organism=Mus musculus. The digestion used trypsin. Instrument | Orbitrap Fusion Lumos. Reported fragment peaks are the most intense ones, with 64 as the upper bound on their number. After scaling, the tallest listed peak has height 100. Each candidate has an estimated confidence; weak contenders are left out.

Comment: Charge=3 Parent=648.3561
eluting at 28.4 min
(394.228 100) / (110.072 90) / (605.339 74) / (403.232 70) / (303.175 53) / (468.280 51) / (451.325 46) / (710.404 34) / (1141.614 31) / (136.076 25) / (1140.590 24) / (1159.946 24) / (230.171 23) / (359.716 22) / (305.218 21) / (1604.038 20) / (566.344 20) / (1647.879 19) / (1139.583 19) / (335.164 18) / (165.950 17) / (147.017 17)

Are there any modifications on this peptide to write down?
Yes, a TMTpro tag on the N-terminus and a TMTpro tag on K12.

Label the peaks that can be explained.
{"y1+": 451.325, "y4+": 710.404, "b1+": 468.280, "b2+": 605.339, "b2++": 303.175, "b3++": 359.716, "b4++": 403.232, "b4-H2O++": 394.228, "imm H": 110.072, "imm Y": 136.076, "cleaved tag": 305.218}

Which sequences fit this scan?
#1 (tmtpro)-YHISVAEEGSDK(tmtpro), near certain

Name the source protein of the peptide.
Intermembrane lipid transfer protein VPS13A (Vps13a, Q5H8C4), residues 2316 to 2327.

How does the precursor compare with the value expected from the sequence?
From the calculated m/z, 648.3504, an error of +8.8 ppm follows.